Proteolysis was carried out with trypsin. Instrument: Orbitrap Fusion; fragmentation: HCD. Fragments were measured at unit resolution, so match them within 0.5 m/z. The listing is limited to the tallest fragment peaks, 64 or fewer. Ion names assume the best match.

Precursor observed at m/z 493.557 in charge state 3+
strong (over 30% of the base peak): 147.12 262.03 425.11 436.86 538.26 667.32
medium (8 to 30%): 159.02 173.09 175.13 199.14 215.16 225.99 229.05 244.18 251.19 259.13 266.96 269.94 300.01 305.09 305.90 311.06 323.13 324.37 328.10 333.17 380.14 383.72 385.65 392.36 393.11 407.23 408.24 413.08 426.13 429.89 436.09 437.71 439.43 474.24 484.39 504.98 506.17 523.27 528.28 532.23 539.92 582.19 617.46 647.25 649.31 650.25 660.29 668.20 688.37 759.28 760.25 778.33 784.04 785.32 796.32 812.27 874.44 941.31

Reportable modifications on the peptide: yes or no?
Yes, the peptide has carbamidomethylation on C6.

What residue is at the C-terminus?
Lysine, written K.

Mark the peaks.
147.12 = y1, 262.03 = y2, 425.11 = y3, 538.26 = y4, 667.32 = y5, 796.32 = y6, 647.25 = y10²⁺, 323.13 = b3, 436.09 = b4, 523.27 = b5, 812.27 = b7, 941.31 = b8, 649.31 = y5-H2O, 650.25 = y5-NH3, 305.09 = b3-H2O, 408.24 = a4 or y3-NH3, 426.13 = y3+i, 668.20 = y5+i

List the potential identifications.
GQHLSC(cam)EEIYDK (confidence 99%)

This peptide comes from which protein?
Transcriptional regulator, Fur family (HMPREF0389_00964, D6GQI9), residues 39 to 50.